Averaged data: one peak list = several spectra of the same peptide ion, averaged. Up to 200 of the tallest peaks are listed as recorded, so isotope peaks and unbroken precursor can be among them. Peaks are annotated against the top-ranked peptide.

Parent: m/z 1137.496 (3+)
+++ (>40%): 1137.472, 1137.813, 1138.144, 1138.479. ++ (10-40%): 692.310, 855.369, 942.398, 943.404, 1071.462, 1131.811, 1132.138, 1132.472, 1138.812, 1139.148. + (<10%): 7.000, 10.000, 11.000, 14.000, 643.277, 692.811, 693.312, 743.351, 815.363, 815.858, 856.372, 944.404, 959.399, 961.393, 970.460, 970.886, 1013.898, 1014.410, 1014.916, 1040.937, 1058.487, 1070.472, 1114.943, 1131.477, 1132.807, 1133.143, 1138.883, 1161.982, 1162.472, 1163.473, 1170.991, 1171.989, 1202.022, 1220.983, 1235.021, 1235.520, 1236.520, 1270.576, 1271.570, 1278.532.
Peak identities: y6 (692.310); y7 +Y (855.369); y8 +S (942.398); y9 +Q (1070.472); y11 +SI (1270.576); y15^2+ (815.363); y18^2+ +GAC[Carbamidomethyl] (959.399); y19^2+ +Y (1040.937); y23^2+ (1220.983); b6 (643.277); b9 +VEV (970.460); b20^2+ (1013.898); b23^2+ +NSI (1170.991); b24^2+ +Q (1235.021); b25^2+ +S (1278.532); b19-H2O^2+ (961.393); b23-H2O^2+ (1161.982); p-H2O^3+ (1131.477); p-NH3^3+ (1131.811); p^3+ (1137.472); y6 isotope (693.312); y15^2+ isotope (815.858); y7 isotope (856.372); y8 isotope (943.404); y8 2nd isotope (944.404); p-NH3^3+ isotope (1132.138); p-NH3^3+ 2nd isotope (1132.472); p-NH3^3+ 3rd isotope (1132.807); p^3+ isotope (1137.813); p^3+ 2nd isotope (1138.144); p^3+ 3rd isotope (1138.479); b23-H2O^2+ isotope (1162.472); b24^2+ isotope (1235.520); y11 isotope (1271.570)
Suggested sequence: SAM[Oxidation]HTVVEVSSADYGAC[Carbamidomethyl]SASNSIQSYSDQNTK
Match confidence: 0.90
Close rivals: none
Modified residues: oxidation on M3 and carbamidomethylation on C17
Formula: C138H216N40O57S2
Calculated mass: 3409.4674 Da
Share of listed intensity explained: 82%
Cleavages seen: 11 of 31
Order not shown by the fragments: S1-V6, V7-V9, S10-D13, G15-C17, S18-S20, S22-I23, S27-K32

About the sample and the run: The sample under study is from Zea mays. The fragmentation method was CID.